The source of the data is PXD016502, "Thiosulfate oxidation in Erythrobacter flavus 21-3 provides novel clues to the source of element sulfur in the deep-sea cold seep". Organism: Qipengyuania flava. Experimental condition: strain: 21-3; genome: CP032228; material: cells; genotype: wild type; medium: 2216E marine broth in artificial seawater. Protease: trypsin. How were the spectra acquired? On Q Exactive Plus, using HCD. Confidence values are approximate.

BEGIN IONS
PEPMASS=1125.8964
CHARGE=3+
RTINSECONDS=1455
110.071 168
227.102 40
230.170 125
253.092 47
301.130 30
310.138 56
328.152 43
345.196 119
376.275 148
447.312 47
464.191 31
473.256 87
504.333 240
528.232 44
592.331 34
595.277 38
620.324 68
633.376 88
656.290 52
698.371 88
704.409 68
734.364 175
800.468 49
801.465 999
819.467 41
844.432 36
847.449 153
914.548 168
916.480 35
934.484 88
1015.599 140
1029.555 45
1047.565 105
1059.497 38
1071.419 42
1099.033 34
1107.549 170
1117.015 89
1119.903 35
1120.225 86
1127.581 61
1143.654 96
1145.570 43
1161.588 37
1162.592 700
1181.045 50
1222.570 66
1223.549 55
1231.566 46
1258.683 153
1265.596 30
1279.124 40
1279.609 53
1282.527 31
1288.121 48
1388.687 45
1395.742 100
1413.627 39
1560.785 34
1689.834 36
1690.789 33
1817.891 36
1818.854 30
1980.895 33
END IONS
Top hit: [TMT6plex]-DQFNLSLDPETAEQYHDQTLPAEGAK[TMT6plex] (99%)
Modifications: a TMT 6/10/11-plex tag on the N-terminus and a TMT 6/10/11-plex tag on K26 | Molecular formula: C142[13C]8H229N35[15N]2O51 | Calculated monoisotopic mass: 3374.6672 Da | Share of listed intensity explained: 86% | Backbone bonds with an ion: 21 of 25 | Protein match: Phosphomethylpyrimidine synthase (thiC, A0A5P6N7G3) | Protein positions: 527-552 | Order taken from the database: P9-E10, T11-A12, E13-Y15
Fragment matches:
110.071: Imm-H
227.102: int. PE
230.170: whole tag
253.092: int. HD
301.130: int. YH
310.138: int. PET-H2O
328.152: int. PET
345.196: b1
376.275: y1
447.312: y2
473.256: b2
504.333: y3
528.232: int. PETAE
592.331: a3
620.324: b3
633.376: y4
656.290: int. PETAEQ
698.371: y11^2+
704.409: y5
734.364: b4
801.465: y6
847.449: b5
914.548: y7
916.480: b6-H2O
934.484: b6
1015.599: y8
1029.555: b7-H2O
1047.565: b7
1059.497: b16^2+
1099.033: y18-NH3^2+
1107.549: y18^2+
1117.015: b17^2+
1120.225: precursor-NH3^3+
1143.654: y9
1145.570: b8-NH3
1162.592: b8
1181.045: b18^2+
1222.570: b19-H2O^2+
1231.566: b19^2+
1258.683: y10
1388.687: b10
1395.742: y11
1560.785: b12